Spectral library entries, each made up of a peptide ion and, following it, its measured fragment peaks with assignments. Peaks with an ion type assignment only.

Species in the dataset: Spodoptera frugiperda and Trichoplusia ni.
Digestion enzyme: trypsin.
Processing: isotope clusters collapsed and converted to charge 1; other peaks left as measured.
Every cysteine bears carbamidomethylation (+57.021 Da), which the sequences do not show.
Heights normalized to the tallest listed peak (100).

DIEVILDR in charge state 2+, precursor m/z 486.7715
175.120	27	y1
201.124	100	a2
229.119	36	b2
290.147	3	y2
358.160	19	b3
386.205	3	y3-NH3
403.230	20	y3
516.314	40	y4
615.381	44	y5
726.421	9	y6-H2O
744.426	79	y6
Probability correct: 0.99

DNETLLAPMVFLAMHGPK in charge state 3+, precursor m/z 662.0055
120.080	9	Imm-F
187.144	5	internal TL-CO
201.106	9	internal PM-CO
202.082	5	a2
212.064	5	b2-H2O
213.050	5	b2-NH3
215.138	19	internal TL
229.100	24	internal PM
230.077	40	b2
301.187	8	y3
328.224	7	internal TLL
342.091	9	b3-NH3
359.120	18	b3
438.247	8	y4
442.155	6	b4-H2O
443.144	5	b4-NH3
569.289	7	y5
640.321	33	y6
753.412	18	y7
900.480	75	y8
999.541	29	y9
1227.640	100	y11
1298.680	27	y12
1411.743	7	y13
Probability correct: 0.99